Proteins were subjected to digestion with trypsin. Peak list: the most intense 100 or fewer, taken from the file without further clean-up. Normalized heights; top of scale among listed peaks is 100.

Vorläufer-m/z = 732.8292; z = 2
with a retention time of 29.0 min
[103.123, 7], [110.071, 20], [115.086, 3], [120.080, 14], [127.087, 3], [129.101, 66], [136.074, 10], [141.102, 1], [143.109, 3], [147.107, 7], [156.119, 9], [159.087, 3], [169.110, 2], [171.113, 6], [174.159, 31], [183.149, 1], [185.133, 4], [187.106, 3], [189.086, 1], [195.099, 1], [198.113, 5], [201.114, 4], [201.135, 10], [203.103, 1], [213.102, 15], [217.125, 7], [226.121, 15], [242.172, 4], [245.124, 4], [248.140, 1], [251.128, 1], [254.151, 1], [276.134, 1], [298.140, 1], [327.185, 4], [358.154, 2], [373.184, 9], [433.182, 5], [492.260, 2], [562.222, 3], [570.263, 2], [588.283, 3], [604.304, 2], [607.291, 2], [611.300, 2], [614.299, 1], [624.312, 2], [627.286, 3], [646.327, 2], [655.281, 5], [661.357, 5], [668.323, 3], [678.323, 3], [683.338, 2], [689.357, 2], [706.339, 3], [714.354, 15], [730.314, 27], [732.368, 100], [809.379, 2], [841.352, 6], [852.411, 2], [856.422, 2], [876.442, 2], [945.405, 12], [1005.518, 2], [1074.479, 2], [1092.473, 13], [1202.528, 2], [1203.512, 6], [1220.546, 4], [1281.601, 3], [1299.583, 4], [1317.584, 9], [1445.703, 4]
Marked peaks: y2 (213.102) | y4 (433.182) | y5 (562.222) | y7 (730.314) | y9 (945.405) | y10 (1092.473) | y11 (1220.546) | y12 (1317.584) | b2 (245.124) | b3 (373.184) | b5 (607.291) | y8-NH3 (841.352) | y10-H2O (1074.479) | y11-H2O (1202.528) | y11-NH3 (1203.512) | y12-H2O (1299.583) | int PAE (298.140) | int PAEGYH (655.281) | imm. H (110.071) | imm. F (120.080) | imm. Y (136.074)
Candidates:
- FPQFSQPAEGYHG | secure
Mods: none
Theoretical neutral mass: 1463.6470 Da
Share of listed intensity explained: 32%
Order not shown by the fragments: P7-A8, G10-Y11, H12-G13